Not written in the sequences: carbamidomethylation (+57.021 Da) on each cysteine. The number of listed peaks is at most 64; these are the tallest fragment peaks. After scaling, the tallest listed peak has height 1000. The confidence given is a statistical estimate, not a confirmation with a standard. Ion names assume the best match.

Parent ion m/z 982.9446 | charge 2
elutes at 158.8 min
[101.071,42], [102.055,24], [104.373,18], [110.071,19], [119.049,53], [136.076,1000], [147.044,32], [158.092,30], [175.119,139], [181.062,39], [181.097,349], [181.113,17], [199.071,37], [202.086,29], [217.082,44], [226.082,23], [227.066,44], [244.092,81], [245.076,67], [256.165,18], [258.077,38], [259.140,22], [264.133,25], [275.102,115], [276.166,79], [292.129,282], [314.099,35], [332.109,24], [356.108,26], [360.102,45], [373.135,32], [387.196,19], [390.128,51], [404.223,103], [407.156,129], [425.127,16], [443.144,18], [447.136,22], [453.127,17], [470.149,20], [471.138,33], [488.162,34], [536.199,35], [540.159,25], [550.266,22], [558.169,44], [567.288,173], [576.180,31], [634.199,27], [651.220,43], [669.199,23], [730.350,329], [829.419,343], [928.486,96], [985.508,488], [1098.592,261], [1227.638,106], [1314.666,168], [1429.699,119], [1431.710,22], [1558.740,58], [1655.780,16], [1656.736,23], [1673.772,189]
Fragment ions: 175.119 = y1 | 276.166 = y2 | 404.223 = y3 | 567.288 = y4 | 730.350 = y5 | 829.419 = y6 | 928.486 = y7 | 985.508 = y8 | 1098.592 = y9 | 1227.638 = y10 | 1314.666 = y11 | 1429.699 = y12 | 1558.740 = y13 | 1673.772 = y14 | 292.129 = b2 | 407.156 = b3 | 536.199 = b4 | 651.220 = b5 | 158.092 = y1-NH3 | 259.140 = y2-NH3 | 387.196 = y3-NH3 | 550.266 = y4-NH3 | 1656.736 = y14-NH3 | 275.102 = b2-NH3 | 390.128 = b3-NH3 | 634.199 = b5-NH3 | 264.133 = a2 | 199.071 = SE-H2O internal | 217.082 = SE internal | 227.066 = DE-H2O internal | 244.092 = QD internal | 245.076 = DE internal | 256.165 = GVV internal | 314.099 = EDS-H2O internal | 332.109 = EDS internal | 360.102 = DED internal | 373.135 = QDE internal | 447.136 = DEDS internal | 488.162 = QDED internal | 101.071 = Q immonium | 102.055 = E immonium | 136.076 = Y immonium
Assignment: YQDEDSELGVVYYQTR [0.99]
Formula: C86H125N21O32
Monoisotopic mass: 1963.8800 Da
Mass error: -2.7 ppm
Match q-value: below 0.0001
Protein's organism: Bordetella bronchiseptica
Observed mass: 1963.875 Da
Residues the ladder does not order: Y1-Q2

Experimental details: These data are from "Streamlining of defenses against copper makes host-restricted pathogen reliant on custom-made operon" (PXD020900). The sample is from Bordetella bronchiseptica. Proteolysis was carried out with trypsin. Which instrument? Q Exactive.